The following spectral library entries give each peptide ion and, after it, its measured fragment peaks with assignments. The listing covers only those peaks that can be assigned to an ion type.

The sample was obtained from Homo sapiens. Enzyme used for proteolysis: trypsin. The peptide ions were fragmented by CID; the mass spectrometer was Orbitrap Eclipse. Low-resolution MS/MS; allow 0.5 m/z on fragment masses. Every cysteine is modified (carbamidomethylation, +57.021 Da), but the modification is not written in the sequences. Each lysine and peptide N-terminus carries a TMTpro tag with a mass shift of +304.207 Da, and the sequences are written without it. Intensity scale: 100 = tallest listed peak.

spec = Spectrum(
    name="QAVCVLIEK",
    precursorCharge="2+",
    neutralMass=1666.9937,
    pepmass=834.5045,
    masses=np.array([433.32, 451.40, 504.44, 562.48, 575.54, 580.51, 603.53, 693.58, 763.54, 806.75, 862.65, 905.81, 975.73, 1065.83, 1088.85, 1089.78, 1164.97, 1217.91, 1235.94]),
    heights=np.array([36, 41, 39, 10, 11, 59, 55, 47, 40, 100, 39, 24, 68, 63, 63, 8, 35, 50, 51]),
    ion=["b_1", "y_1", "b_2", "y_2-18", "a_3", "y_2", "b_3", "y_3", "b_4", "y_4", "b_5", "y_5", "b_6", "y_6", "b_7", "b_7 13C", "y_7", "b_8", "y_8"]
)
Confidence: 99%

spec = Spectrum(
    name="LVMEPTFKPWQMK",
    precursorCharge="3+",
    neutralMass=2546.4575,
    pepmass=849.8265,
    masses=np.array([418.30, 451.46, 517.40, 582.57, 648.41, 710.56, 713.71, 749.60, 777.93, 886.18, 919.92, 993.75, 994.64, 1016.28, 1049.26, 1065.79]),
    heights=np.array([15, 20, 10, 10, 7, 9, 12, 7, 100, 15, 9, 49, 7, 9, 14, 18]),
    ion=["b_1", "y_1", "b_2", "y_2", "b_3", "y_3", "y_6^2+", "a_4", "b_8^2+", "y_9^2+", "b_10^2+", "y_5", "y_5 13C", "y_11^2+", "b_12^2+", "y_12^2+"]
)
Confidence: 99%